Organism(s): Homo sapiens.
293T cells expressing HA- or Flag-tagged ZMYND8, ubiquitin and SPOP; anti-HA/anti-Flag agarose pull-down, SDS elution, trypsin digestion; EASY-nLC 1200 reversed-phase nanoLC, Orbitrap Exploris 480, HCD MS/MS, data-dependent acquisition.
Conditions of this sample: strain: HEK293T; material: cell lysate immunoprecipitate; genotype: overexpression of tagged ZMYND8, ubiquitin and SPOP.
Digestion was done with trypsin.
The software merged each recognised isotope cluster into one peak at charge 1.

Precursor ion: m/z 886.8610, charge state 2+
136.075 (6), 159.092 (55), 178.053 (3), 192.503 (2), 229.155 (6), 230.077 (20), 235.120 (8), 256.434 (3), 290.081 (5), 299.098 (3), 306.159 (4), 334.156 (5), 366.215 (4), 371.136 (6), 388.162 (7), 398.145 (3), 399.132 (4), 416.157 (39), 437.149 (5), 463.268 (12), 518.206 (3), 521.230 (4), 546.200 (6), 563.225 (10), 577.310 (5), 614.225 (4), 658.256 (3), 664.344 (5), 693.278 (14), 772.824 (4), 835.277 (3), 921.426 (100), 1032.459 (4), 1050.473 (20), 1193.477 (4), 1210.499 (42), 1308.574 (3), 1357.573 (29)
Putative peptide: DNWFC(+57.02)EPC(+57.02)SNPHPL
Posterior probability: 0.99
PTMs: carbamidomethylation on C5 and carbamidomethylation on C8
Theoretical neutral mass: 1771.7083 Da
Precursor error: -0.5 ppm
Matched intensity: 91%
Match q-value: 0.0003
Taxon: Homo sapiens
Specificity: one end was not made by the enzyme
Order not fixed by the main ion series: D1-N2, P7-C8, P13-L14
Annotated peaks: {"921.43": "y8", "159.09": "Imm-W", "1210.50": "y10", "416.16": "b3", "1357.57": "y11", "230.08": "b2", "1050.47": "y9", "693.28": "internal PC(+57.02)SNPH", "463.27": "y4", "563.23": "b4", "235.12": "internal PH", "388.16": "a3", "229.16": "y2", "546.20": "b4-NH3", "334.16": "internal WF", "437.15": "internal FC(+57.02)E", "290.08": "internal C(+57.02)E", "577.31": "y5", "664.34": "y6", "399.13": "b3-NH3", "1032.46": "y9-H2O", "366.22": "y3", "306.16": "internal WF-CO", "1193.48": "y10-NH3", "835.28": "b6-NH3", "398.15": "b3-H2O"}